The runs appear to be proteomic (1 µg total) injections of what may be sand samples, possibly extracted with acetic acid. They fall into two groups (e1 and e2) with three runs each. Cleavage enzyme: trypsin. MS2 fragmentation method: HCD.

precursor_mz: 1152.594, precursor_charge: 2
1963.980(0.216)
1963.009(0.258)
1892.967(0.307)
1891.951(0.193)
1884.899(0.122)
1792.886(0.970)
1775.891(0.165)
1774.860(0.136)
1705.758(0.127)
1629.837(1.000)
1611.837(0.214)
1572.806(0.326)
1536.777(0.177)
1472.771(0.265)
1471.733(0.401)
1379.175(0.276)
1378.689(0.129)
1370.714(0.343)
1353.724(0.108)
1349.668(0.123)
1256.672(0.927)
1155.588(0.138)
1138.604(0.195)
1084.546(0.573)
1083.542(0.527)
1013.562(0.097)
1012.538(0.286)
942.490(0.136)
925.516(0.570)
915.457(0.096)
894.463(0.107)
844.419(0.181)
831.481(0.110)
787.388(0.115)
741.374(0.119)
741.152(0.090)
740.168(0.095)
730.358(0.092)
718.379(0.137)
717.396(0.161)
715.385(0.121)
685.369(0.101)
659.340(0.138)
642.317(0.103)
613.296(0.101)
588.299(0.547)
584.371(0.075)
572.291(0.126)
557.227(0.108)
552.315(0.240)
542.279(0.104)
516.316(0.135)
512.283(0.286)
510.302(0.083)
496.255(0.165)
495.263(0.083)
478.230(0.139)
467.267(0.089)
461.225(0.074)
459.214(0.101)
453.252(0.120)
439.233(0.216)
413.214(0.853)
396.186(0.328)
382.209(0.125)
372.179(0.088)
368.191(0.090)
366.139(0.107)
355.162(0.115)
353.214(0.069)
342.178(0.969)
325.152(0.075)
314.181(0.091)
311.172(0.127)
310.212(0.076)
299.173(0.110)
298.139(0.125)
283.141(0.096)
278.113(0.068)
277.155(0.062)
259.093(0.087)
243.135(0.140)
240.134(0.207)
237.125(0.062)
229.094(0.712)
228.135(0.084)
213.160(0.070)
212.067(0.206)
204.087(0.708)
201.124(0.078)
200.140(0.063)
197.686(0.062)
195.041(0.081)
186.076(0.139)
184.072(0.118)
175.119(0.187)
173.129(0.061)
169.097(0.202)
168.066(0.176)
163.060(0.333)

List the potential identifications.
NNLAVYGTTNPFSPLYLYTR (very high, 99%)

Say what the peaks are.
- y(1), 175.12
- y(3), 439.23
- y(4), 552.32
- y(5), 715.39
- y(7), 925.52
- y(8), 1012.54
- y(10), 1256.67
- y(11), 1370.71
- y(13), 1572.81
- y(14), 1629.84
- y(15), 1792.89
- y(16), 1891.95
- y(17), 1963.01
- b(2), 229.09
- b(3), 342.18
- b(4), 413.21
- b(5), 512.28
- y(14)-H2O, 1611.84
- y(15)-H2O, 1774.86
- y(15)-NH3, 1775.89
- b(2)-NH3, 212.07
- b(3)-NH3, 325.15
- b(4)-NH3, 396.19
- b(5)-NH3, 495.26
- a(3), 314.18
- int. NL-CO, 200.14
- int. NL, 228.14
- int. LY, 277.16
- int. NLA, 299.17
- y(16) iso1, 1892.97

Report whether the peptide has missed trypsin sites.
No missed cleavages.

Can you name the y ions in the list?
y1, y3, y4, y5, y7, y8, y10, y11, y13, y14, y15, y16 and y17.

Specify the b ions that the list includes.
b2, b3, b4 and b5.